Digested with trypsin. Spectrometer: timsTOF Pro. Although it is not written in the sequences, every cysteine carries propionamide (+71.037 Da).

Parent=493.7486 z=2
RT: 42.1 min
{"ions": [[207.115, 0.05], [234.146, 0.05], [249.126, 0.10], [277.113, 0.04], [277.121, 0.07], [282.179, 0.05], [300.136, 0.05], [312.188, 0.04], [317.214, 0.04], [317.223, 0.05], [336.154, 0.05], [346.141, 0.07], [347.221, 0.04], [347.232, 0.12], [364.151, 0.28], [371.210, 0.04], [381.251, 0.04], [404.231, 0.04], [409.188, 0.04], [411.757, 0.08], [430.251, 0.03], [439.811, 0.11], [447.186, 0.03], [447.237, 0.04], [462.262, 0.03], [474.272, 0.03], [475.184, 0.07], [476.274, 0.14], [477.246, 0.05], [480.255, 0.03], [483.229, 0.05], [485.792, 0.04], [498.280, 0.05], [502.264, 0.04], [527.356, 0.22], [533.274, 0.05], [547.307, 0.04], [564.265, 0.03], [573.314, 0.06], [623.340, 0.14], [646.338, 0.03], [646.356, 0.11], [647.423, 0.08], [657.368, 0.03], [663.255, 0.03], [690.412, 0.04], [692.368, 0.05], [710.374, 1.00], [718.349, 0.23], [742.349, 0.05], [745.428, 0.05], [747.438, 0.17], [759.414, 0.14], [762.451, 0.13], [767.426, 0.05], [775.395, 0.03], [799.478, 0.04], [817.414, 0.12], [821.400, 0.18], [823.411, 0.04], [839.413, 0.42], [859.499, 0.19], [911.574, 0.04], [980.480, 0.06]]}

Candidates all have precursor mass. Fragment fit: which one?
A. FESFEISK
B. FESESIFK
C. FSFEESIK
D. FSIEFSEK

The answer is A. b and y ions matched to peaks: 8 for A, 5 for B, 3 for C and 1 for D.

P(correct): 99%
Fragment ions: y2 (234.146) | a2 (249.126) | b2 (277.121) | a3 (336.154) | b3-H2O (346.141) | y3 (347.232) | b3 (364.151) | y4 (476.274) | y5 (623.340) | y6-H2O (692.368) | y6 (710.374) | y7-H2O (821.400) | y7 (839.413)